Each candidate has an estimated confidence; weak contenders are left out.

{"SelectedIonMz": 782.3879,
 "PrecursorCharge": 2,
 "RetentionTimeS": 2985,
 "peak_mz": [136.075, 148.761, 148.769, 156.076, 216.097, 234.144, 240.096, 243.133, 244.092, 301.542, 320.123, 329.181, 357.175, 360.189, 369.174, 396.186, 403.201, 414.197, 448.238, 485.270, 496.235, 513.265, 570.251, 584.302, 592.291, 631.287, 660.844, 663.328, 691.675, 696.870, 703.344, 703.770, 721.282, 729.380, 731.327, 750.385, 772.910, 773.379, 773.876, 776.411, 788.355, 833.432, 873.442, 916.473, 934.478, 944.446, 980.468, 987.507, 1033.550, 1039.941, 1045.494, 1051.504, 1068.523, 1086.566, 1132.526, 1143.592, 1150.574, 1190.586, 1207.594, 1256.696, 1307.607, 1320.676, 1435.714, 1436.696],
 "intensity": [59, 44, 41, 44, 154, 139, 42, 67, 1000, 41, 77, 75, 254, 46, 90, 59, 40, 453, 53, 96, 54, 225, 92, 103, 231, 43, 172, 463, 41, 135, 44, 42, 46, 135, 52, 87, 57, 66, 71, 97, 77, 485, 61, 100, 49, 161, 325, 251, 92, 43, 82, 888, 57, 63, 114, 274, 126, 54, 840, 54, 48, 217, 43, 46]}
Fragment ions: a_2 at 216.10, y_2 at 234.14, b_2 at 244.09, a_3 at 329.18, b_3 at 357.18, b_4-H2O at 396.19, b_4 at 414.20, y_4 at 448.24, a_5 at 485.27, b_5 at 513.27, b_6 at 584.30, y_6 at 592.29, y_14 2+ at 660.84, y_7 at 663.33, precursor-CH4SO 2+ at 750.39, precursor-H2O 2+ at 773.38, precursor-NH3 2+ at 773.88, y_8 at 776.41, b_8 at 788.36, y_9 at 833.43, y_10-CH4SO at 916.47, y_10 at 980.47, y_11-CH4SO at 987.51, y_11 at 1051.50, y_13-CH4SO at 1143.59, y_12 at 1150.57, y_13 at 1207.59, y_14 at 1320.68, y_15 at 1435.71
Top hit: (+57.02)-ADIGVAM(+15.99)GIAGSDVSK, probability 75%; alternatively AD(+57.02)IGVAM(+15.99)GIAGSDVSK, probability 10%

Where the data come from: Species: Homo sapiens. The protease here was trypsin. Fragment spectra were generated by HCD and measured on Orbitrap Fusion Lumos.